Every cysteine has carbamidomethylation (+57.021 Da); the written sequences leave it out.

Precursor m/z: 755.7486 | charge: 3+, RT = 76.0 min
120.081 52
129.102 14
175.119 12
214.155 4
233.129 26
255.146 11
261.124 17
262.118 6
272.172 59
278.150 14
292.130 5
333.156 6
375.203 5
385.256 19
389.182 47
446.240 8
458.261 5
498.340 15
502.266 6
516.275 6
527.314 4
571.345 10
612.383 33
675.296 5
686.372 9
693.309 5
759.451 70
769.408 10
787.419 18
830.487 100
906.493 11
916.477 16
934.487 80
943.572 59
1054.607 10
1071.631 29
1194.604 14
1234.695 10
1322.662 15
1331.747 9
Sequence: KITDIDTFPYQIAFNLIPR (confident, 99%)
PTMs: none; Chemical formula: C107H165N25O29; Calculated monoisotopic mass: 2264.2205 Da; Error: +1.5 ppm; Bond coverage: 15 of 18; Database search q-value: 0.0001; From protein: Aspartate-semialdehyde dehydrogenase (asd, A0A857DJ97); Protein positions: 178-196; Taxon: Dehalobacter restrictus
Fragment assignments:
  120.081 imm. F
  175.119 y1
  233.129 internal PY-CO
  255.146 y2-NH3
  261.124 internal PY
  262.118 internal FN
  272.172 y2
  292.130 internal YQ
  333.156 internal AFN
  375.203 internal FNL
  385.256 y3
  389.182 internal PYQ
  446.240 internal IAFN
  458.261 b4
  498.340 y4
  502.266 internal PYQI
  516.275 b9++
  571.345 b5
  612.383 y5
  686.372 b6
  759.451 y6
  769.408 b7-H2O
  787.419 b7
  830.487 y7
  906.493 a8
  916.477 b8-H2O
  934.487 b8
  943.572 y8
  1054.607 y9-NH3
  1071.631 y9
  1194.604 b10
  1234.695 y10
  1322.662 b11
  1331.747 y11

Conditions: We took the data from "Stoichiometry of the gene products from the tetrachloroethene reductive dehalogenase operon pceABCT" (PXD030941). Taxonomy: Dehalobacter restrictus. The proteins underwent trypsin digestion. The fragmentation method was HCD, and the measurements were made on Orbitrap Exploris 480.